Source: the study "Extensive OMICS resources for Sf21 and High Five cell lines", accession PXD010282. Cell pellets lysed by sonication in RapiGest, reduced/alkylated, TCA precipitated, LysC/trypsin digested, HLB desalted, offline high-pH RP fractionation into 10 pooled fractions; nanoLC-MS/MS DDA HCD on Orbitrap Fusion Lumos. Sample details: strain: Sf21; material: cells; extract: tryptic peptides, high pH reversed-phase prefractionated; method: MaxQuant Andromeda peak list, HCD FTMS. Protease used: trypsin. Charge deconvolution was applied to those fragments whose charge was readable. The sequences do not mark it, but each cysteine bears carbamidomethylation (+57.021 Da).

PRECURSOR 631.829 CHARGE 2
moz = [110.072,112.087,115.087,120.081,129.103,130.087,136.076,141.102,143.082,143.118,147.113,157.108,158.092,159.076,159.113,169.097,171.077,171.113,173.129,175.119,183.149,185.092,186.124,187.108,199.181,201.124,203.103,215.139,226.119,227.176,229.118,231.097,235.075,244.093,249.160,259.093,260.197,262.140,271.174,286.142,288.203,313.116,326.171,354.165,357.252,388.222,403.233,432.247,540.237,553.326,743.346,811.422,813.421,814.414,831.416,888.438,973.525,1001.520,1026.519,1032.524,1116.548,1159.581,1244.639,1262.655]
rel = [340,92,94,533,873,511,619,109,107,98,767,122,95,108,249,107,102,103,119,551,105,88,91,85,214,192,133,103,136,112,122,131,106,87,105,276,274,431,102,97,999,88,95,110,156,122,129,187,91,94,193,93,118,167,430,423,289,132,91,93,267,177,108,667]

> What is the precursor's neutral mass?
The value is 1261.643 Da, the product of (m/z − 1.00728) and 2.

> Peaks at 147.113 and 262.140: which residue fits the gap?
The step is 115.027; aspartate (D) has residue mass 115.027 and matches it.

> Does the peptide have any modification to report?
No.

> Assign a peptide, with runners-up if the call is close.
#1 RPWLYDGLDK | 99%

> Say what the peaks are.
mz,ion
129.10,y1-H2O
147.11,y1
1262.66,prec
136.08,imm(Y)
130.09,y1-NH3
262.14,y2
831.42,b6
888.44,b7
973.53,a8
1116.55,b9
432.25,y4
1001.52,b8
286.14,int. DGL
553.33,b4
112.09,imm(R-NH3)

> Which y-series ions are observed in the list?
y1, y2 and y4.

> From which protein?
4'-phosphopantetheine phosphatase (SFRICE_000398, A0A2H1WDB9, Spodoptera frugiperda), residues 177 to 186 (other genes whose proteins hold it: 1).

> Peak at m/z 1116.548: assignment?
You are looking at b9 at m/z 1116.548, which corresponds to the first 9 residues (RPWLYDGLD), charge 1+.